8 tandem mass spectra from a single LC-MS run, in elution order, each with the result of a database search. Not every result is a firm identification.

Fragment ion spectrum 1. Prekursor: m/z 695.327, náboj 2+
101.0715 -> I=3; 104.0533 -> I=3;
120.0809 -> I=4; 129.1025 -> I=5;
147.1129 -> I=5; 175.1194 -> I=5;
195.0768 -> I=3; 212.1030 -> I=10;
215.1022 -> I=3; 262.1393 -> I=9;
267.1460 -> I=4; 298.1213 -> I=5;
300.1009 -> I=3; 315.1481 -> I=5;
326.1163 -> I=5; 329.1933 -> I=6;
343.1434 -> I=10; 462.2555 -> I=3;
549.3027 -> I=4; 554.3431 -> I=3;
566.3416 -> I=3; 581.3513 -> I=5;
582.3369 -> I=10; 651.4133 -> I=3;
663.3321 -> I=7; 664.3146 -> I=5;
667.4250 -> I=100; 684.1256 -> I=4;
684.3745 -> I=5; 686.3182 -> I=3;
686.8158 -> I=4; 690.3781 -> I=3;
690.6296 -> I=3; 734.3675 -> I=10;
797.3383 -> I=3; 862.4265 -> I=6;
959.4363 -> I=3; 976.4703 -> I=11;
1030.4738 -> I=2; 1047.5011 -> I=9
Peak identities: 147.11 (y1 +K), 262.14 (y2 +D), 462.26 (y4 +SI), 663.33 (y6 +NS), 734.37 (y7 +A), 862.43 (y8 +Q), 976.47 (y9 +N), 1047.50 (y10 +A), 212.10 (b2 +(+26.02)-QG), 343.14 (b3 +M), 129.10 (y1-H2O), 959.44 (y9-NH3), 1030.47 (y10-NH3), 195.08 (b2-NH3), 326.12 (b3-NH3), 315.15 (a3), 686.32 (prec-H2O++), 686.82 (prec-NH3++), 101.07 (immonium Q), 104.05 (immonium M)
ID: (+26.02)-QGMANQANSSIDK (prob. 85%)

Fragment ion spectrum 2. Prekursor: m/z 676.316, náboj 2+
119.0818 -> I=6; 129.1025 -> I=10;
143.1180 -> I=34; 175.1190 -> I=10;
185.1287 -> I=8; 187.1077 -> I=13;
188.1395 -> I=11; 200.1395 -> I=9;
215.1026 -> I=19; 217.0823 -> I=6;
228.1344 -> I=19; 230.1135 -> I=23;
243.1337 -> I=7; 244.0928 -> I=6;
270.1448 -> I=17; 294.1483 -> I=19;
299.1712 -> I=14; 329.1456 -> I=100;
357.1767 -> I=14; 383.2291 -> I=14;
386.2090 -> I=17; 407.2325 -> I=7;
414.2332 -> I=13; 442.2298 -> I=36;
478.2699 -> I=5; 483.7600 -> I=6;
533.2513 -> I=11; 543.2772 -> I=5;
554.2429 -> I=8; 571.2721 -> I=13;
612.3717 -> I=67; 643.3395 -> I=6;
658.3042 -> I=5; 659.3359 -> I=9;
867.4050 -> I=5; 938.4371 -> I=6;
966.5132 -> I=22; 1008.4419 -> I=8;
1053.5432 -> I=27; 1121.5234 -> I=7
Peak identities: 175.12 (y1 +R), 533.25 (y5), 1008.44 (y10), 1121.52 (y11 +L), 230.11 (b2 +TQ)
ID: TQLSSSDVPGM(+15.99)GR via the M+1 peak (prob. 25%); TQLSSSDVP(+15.99)GMGR via the M+1 peak (prob. 15%)
Same sequence; the site is what is uncertain.

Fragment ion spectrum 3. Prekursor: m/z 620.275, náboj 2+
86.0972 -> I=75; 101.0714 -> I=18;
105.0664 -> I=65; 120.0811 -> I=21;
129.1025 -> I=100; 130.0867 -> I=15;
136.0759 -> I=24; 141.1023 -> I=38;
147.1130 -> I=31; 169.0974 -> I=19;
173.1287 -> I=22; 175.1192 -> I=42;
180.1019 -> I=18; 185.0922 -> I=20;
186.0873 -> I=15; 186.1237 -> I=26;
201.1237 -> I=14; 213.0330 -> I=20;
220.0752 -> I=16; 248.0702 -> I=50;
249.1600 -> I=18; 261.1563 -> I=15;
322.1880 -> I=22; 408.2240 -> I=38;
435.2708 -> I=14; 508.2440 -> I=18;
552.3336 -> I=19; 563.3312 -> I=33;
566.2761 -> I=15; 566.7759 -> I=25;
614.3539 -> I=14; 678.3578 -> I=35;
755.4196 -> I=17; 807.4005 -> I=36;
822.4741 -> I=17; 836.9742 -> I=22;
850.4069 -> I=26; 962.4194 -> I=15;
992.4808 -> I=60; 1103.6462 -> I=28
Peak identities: 175.12 (y1 +R), 322.19 (y2 +F), 435.27 (y3 +I), 563.33 (y4 +Q), 678.36 (y5 +N(+0.98)), 807.40 (y6 +E), 992.48 (y8 +GQ), 248.07 (b2 +SC(+57.02)), 220.08 (a2), 86.10 (immonium L/I), 101.07 (immonium Q), 120.08 (immonium F)
ID: SC(+57.02)GQEN(+0.98)QIFR (prob. 98%)
Chemical formula: C50H78N16O19S

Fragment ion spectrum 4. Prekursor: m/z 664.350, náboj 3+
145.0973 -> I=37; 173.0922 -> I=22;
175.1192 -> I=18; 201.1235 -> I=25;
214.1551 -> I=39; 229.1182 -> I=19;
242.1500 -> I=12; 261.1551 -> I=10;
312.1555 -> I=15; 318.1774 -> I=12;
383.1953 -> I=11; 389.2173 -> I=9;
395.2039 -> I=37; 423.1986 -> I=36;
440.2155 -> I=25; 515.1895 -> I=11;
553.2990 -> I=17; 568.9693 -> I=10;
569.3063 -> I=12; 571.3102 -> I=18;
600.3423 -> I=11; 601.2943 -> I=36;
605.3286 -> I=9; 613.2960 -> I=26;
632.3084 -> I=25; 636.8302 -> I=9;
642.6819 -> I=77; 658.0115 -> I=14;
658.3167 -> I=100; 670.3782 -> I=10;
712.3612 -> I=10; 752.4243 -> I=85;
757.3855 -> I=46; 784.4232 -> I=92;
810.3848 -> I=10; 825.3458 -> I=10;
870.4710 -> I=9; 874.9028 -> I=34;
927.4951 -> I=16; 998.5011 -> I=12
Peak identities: 175.12 (y1 +R), 636.83 (y11++), 784.42 (y14++ +PVV), 568.97 (y15+++ +H), 423.20 (b4), 752.42 (y14-CH4SO++), 757.39 (b8-H2O), 395.20 (a4), 642.68 (prec-CH4SO+++), 658.01 (prec-H2O+++), 569.31 (y15+++ M+1)
ID: LGDHPVVGPVGM(+15.99)QELNRR via the M+1 peak (prob. 55%)

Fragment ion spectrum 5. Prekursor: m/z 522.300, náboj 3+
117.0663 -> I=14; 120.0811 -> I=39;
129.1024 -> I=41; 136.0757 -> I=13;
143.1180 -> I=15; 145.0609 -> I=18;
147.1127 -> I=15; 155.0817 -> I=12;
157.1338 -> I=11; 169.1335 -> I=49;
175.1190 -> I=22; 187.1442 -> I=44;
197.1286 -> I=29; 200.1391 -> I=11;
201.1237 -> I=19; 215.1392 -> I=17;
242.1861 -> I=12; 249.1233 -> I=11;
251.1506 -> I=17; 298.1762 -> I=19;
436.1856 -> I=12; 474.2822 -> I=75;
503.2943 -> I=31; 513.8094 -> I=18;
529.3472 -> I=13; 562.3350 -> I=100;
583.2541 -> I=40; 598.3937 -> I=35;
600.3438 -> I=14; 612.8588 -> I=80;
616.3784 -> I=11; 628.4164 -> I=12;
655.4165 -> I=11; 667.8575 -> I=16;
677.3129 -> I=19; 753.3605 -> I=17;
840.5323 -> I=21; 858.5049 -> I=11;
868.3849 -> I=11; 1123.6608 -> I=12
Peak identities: 147.11 (y1 +K), 598.39 (y6), 840.53 (y8 +GK(+57.02)), 513.81 (y9++ +W), 1123.66 (y10 +P), 562.34 (y10++), 612.86 (y11++ +T), 474.28 (y13+++ +PV), 145.06 (b2 +SG), 129.10 (y1-H2O), 242.19 (y2-H2O), 117.07 (a2), 298.18 (internal PVT)
ID: SGPVTPWGK(+57.02)PALGLK (prob. 70%)

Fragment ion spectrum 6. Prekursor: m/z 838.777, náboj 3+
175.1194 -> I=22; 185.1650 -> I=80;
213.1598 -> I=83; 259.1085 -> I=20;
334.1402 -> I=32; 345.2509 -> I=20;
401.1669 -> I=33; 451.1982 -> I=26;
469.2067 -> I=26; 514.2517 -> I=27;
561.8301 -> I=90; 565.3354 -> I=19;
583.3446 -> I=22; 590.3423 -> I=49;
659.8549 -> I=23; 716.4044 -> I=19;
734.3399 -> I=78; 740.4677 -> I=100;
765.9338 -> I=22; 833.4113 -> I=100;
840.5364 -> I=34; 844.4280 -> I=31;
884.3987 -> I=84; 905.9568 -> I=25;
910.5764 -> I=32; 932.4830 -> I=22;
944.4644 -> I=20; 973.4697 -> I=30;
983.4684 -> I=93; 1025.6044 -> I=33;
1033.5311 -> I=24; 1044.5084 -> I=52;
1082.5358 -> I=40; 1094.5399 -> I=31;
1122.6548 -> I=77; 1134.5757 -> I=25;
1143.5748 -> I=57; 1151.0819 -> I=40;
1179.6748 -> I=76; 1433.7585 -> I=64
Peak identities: 884.40 (y8), 983.47 (y9 +V), 1082.54 (y10 +V), 213.16 (b2 +LV), 185.17 (a2)
ID: LVLSDFNK(+58.01)KDTLVVGDDTFTTK (prob. 20%); LVLSDFNKK(+58.01)DTLVVGDDTFTTK (prob. 20%)
Same sequence; the site is what is uncertain.

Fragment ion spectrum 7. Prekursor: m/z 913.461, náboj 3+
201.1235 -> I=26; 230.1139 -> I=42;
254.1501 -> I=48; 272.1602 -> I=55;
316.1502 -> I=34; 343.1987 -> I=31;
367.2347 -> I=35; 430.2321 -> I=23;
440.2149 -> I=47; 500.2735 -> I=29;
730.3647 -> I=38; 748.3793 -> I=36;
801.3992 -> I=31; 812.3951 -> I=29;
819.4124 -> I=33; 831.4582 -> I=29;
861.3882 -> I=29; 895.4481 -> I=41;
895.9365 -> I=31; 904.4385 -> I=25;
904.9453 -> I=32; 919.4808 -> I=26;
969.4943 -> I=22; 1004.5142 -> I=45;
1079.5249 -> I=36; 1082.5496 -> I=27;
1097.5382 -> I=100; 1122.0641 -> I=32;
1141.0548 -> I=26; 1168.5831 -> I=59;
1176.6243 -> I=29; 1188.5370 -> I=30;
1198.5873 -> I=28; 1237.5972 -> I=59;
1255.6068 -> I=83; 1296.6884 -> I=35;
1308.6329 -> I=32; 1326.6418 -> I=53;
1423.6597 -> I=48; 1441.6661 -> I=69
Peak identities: 430.23 (y4), 895.94 (y16++), 1141.05 (y20++), 230.11 (b2 +TQ), 343.20 (b3 +L)
ID: TQLILETFDTTPQM(+15.99)TVDVEKAPDK via the M+2 peak (prob. 55%)

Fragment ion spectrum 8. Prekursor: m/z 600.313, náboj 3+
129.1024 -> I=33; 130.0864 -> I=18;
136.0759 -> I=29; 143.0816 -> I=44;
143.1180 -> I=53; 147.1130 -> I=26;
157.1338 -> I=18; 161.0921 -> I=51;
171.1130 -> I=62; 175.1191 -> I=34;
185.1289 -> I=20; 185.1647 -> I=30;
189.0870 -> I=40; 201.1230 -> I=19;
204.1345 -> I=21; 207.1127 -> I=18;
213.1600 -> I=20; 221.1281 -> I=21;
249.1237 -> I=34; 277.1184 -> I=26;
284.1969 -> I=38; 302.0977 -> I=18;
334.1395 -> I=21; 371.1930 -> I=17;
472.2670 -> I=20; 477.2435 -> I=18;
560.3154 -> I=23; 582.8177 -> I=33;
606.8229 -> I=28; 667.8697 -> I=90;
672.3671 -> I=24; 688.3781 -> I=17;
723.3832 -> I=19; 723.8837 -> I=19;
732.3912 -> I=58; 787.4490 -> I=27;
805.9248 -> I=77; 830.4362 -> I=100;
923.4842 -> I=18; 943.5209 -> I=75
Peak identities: 147.11 (y1 +K), 923.48 (y7), 582.82 (y10++ +GAL), 667.87 (y12++ +GL), 732.39 (y13++ +E), 805.92 (y14++ +F), 189.09 (b2 +ST), 129.10 (y1-H2O), 130.09 (y1-NH3), 723.38 (y13-H2O++), 723.88 (y13-NH3++), 161.09 (a2), 334.14 (internal FEG), 136.08 (immonium Y)
ID: STFEGLGALK(+57.02)DYALEK (prob. 25%); STFEGLGALKD(+57.02)YALEK (prob. 5%); STFEGLGALKDYALE(+57.02)K (prob. 5%)
Same sequence; the site is what is uncertain.

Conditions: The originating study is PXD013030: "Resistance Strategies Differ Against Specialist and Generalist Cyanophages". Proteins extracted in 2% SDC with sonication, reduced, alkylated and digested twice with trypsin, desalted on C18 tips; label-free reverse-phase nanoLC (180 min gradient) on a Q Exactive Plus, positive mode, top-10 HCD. Sample details: organism: Synechococcus; treatment: cyanophage infection. The proteins had been digested by trypsin. Fragmentation used: HCD.